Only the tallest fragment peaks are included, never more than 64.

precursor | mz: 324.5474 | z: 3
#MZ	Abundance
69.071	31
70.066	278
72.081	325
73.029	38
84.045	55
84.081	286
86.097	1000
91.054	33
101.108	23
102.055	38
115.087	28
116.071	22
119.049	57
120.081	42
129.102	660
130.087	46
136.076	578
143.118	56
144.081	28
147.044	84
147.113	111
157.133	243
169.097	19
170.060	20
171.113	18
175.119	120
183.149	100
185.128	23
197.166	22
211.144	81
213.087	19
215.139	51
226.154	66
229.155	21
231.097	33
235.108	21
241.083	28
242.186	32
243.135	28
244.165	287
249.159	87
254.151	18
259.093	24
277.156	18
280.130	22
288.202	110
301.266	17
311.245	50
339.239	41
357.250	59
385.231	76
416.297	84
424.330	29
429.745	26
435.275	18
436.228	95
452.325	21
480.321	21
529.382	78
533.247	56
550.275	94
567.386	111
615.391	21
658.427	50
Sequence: YIKPILPK
Match probability: 98%
Lower-ranked matches: none in contention
Mods: none
Formula: C49H82N10O10
Calculated monoisotopic mass: 970.6215 Da
Precursor mass error: -1.2 ppm
Share of listed intensity explained: 62%
Cleavages seen: 5 of 7
Precursor neutral mass: 970.620 Da
Stretches of unproven order: Y1-I2, P4-I5
Peak identities: P immonium at 70.066 | K-NH3 immonium at 84.081 | L/I immonium at 86.097 | K immonium at 101.108 | y1-H2O at 129.102 | y1-NH3 at 130.087 | Y immonium at 136.076 | y1 at 147.113 | internal-PI-CO at 183.149 | internal-PI at 211.144 | y2-H2O at 226.154 | internal-IK at 242.186 | y2 at 244.165 | a2 at 249.159 | b2 at 277.156 | y3-H2O at 339.239 | y3 at 357.250 | y4-H2O at 452.325 | y5 at 567.386 | b5 at 615.391

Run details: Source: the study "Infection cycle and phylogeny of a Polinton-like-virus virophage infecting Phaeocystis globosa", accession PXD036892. Sample conditions: method: Q Exactive HF. Cleavage enzyme: trypsin. Fragmentation was carried out by HCD.